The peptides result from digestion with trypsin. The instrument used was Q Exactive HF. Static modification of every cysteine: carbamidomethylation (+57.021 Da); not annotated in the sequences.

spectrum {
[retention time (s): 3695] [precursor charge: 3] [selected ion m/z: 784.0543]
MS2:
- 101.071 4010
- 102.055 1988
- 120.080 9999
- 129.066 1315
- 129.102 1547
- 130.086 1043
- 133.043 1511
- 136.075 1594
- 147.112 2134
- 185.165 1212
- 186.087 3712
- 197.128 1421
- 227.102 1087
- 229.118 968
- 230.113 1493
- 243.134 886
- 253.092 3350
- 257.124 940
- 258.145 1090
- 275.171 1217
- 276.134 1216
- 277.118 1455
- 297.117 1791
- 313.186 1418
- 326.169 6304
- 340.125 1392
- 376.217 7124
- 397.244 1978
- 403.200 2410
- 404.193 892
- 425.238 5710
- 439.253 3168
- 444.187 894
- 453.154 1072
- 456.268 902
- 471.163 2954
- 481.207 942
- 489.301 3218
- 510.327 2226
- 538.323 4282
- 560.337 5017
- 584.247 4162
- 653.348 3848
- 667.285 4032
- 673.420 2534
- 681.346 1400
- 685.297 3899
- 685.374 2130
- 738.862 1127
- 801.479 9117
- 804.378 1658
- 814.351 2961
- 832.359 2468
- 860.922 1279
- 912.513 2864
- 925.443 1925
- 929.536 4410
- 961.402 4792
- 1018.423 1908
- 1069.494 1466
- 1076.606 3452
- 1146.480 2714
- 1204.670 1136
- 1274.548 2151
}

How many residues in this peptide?
Length: 21 residues.

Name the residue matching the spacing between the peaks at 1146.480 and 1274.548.
The interval measures 128.068 and matches glutamine (Q), residue mass 128.059.

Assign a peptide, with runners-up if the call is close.
#1 DHSMLTFEGQQFQGAIAITQK, probability 0.99

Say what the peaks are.
101.071  imm(Q)
102.055  imm(E)
120.080  imm(F)
129.066  GA internal
129.102  y1-H2O
130.086  y1-NH3
147.112  y1
186.087  GQ internal
230.113  TQ internal
253.092  b2
257.124  QQ internal
258.145  y2-NH3
275.171  y2
276.134  QF internal
277.118  FE internal
313.186  GAIA internal
340.125  b3
376.217  y3
404.193  QQF internal
453.154  b4-H2O
456.268  y9-H2O++
471.163  b4
481.207  b8++
489.301  y4
560.337  y5
584.247  b5
667.285  b6-H2O
673.420  y6
685.297  b6
801.479  y8
814.351  b7-H2O
832.359  b7
912.513  y9-NH3
929.536  y9
961.402  b8
1018.423  b9
1076.606  y10
1146.480  b10
1204.670  y11
1274.548  b11

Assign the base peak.
That's imm(F) at m/z 120.080, in other words the immonium ion of phenylalanine.

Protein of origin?
Nuclear transport factor 2 (LOC116304746, A0A6P8IWP2, Actinia tenebrosa), residues 33 to 53.